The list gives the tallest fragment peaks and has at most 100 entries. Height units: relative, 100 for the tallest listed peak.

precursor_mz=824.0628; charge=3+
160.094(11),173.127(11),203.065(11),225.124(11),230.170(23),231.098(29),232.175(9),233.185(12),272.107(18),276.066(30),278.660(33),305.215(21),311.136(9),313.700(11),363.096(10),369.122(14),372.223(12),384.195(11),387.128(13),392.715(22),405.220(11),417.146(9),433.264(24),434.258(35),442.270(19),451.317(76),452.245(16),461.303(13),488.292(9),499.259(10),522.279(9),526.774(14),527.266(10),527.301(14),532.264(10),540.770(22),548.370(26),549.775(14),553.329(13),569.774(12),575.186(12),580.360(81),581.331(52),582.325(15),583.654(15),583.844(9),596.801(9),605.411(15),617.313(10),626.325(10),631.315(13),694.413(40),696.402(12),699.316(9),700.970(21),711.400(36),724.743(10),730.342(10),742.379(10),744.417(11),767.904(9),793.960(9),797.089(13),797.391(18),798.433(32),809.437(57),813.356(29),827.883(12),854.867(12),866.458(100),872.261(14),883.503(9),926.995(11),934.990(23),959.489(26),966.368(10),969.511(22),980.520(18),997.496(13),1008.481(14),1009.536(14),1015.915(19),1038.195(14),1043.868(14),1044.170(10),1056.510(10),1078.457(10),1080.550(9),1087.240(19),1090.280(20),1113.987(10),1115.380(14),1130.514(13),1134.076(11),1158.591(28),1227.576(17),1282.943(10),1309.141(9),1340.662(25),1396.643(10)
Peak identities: b5 (866.458); y2 (580.360); y1 (451.317); b4 (809.437); b2 (581.331); b3 (694.413); y3 (711.400); b1 (434.258); y4 (798.433); b9 (1340.662); whole tag (305.215); b8 (1227.576); b6 (997.496); a2 (553.329); y7 (1130.514); internal C[+57.0215]DS (363.096); b7-H2O (1080.550)
Candidates:
#1 [+304.2071]-EFLDGMTELGC[+57.0215]DSMEK[+304.2071] - very high
Modifications: a TMTpro tag on the N-terminus, carbamidomethylation on C11 and a TMTpro tag on K16; Formula: C92[13C]14H170N20[15N]4O36S3; Precursor error: -2.3 ppm; Share of listed intensity explained: 35%; Backbone bonds with an ion: 12 of 15; Protein: DCN1-like protein 2 (DCUN1D2, Q6PH85); Organism: Homo sapiens; Residues whose order the peaks leave open: T7-E8, G10-D12

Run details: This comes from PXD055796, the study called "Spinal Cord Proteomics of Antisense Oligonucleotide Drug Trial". The sample was taken from Homo sapiens. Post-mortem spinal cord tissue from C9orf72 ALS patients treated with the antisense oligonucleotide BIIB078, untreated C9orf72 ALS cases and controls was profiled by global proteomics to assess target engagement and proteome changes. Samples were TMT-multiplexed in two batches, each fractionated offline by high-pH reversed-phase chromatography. Recorded for this sample: run type: fraction series; material: spinal cord tissue; extract: high-pH reversed-phase peptide fraction; fraction: 62. Peptides were generated by digestion with trypsin. Acquired on Orbitrap Astral with HCD.